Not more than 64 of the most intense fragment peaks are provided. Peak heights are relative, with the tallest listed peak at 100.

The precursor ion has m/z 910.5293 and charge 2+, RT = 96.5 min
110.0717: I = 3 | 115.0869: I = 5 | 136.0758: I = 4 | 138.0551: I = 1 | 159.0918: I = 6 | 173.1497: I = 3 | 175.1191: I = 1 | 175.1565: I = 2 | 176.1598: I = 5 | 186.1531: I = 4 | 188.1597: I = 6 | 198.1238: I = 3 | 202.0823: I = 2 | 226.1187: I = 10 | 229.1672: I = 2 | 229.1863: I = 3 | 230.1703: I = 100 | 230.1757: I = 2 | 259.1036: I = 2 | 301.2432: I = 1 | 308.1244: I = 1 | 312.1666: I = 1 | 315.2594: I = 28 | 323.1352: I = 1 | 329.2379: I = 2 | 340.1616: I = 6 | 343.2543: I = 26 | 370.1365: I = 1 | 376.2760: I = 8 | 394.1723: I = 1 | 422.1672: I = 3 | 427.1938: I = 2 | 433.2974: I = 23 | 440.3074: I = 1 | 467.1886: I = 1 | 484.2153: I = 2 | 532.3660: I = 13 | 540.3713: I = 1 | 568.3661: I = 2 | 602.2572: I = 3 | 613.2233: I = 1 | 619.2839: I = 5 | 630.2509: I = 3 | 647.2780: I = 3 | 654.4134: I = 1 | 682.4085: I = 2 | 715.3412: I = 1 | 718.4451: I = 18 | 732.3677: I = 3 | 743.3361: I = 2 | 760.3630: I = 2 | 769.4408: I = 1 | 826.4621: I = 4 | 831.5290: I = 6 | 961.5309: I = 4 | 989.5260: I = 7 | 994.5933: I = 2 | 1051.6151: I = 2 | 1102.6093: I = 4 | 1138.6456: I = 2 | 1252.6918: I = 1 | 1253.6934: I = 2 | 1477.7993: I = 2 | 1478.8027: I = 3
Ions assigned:
imm Y 136.0758
imm W 159.0918
internal PQ-CO 198.1238
internal NS 202.0823
internal PQ 226.1187
cleaved tag 230.1703
internal NSG 259.1036
internal SGY 308.1244
a1+ 315.2594
internal PQN 340.1616
b1+ 343.2543
y1+ 376.2760
internal NSGY 422.1672
internal PQNS 427.1938
y2+ 433.2974
b2+ 440.3074
internal PQNSG 484.2153
y3+ 532.3660
a3+ 540.3713
b3+ 568.3661
internal PQNSGY 647.2780
a4+ 654.4134
b4+ 682.4085
y4+ 718.4451
b5+ 769.4408
b6+ 826.4621
y5+ 831.5290
a7+ 961.5309
b7+ 989.5260
y6+ 994.5933
y7+ 1051.6151
b8+ 1102.6093
y8+ 1138.6456
y9+ 1252.6918
y9+ M+1 1253.6934
y11+ 1477.7993
y11+ M+1 1478.8027
Top candidate: [+229.1629]-LPQNSGYIWVGK[+229.1629] (very high)
Modifications: a TMT 6/10/11-plex tag on the N-terminus and a TMT 6/10/11-plex tag on K12; Elemental formula: C80[13C]8H136N18[15N]2O21; Calculated mass: 1819.0398 Da; Precursor error: +2.3 ppm; Cleavages seen: 11 of 11; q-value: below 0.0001; Taxon: Homo sapiens; Observed mass: 1819.044 Da

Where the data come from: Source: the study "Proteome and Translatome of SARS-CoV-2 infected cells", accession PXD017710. Species: Homo sapiens. Sample details: run type: fraction series; material: cells; fraction: 7. The proteins underwent trypsin digestion. Instrument and fragmentation method: Q Exactive HF, HCD.